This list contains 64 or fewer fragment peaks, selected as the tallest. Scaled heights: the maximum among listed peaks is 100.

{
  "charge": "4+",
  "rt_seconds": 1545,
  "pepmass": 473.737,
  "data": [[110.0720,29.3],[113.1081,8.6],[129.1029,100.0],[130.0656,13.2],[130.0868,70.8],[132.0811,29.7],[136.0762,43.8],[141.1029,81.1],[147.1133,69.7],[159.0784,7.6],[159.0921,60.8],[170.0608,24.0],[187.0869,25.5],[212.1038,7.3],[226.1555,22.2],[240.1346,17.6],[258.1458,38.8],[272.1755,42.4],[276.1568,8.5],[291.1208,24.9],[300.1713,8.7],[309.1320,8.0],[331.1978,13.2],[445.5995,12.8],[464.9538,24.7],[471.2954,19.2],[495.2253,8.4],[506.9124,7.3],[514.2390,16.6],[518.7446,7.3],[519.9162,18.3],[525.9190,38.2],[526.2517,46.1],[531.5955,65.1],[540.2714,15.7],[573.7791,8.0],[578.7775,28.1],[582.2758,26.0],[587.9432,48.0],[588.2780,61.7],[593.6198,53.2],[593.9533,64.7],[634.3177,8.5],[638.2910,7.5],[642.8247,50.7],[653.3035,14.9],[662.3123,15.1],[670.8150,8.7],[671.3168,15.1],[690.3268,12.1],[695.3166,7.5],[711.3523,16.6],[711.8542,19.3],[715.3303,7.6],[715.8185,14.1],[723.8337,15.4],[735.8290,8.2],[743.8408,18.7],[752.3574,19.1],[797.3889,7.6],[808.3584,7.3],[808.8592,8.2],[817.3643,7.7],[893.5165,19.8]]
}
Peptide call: LWGNHKNRTNMTYEK 0.99
Chemical formula: C82H126N26O24S
Matched intensity: 52%
Precursor neutral mass: 1890.919 Da
Order not shown by the fragments: G3-N4, N7-N10, T12-Y13
Labelled peaks:
ion	m/z
y_1-18	129.1029
y_1-17	130.0868
y_1	147.1133
y_13^3	531.5955
y_14^3 iso1	593.9533
imm W	159.0921
y_14^3	593.6198
y_10^2	642.8247
imm Y	136.0762
a_2	272.1755
y_2-18	258.1458
imm H	110.0720
y_9^2	578.7775
y_11^2 iso1	711.8542
y_11^2	711.3523
y_4	540.2714
y_5	671.3168
y_5-18	653.3035
y_2-17^2	130.0656
b_2	300.1713
y_10-17^2	634.3177
y_2	276.1568
internal-GNH	309.1320

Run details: The sample was sourced from Homo sapiens. The protease used was trypsin. Fragmentation mode: HCD.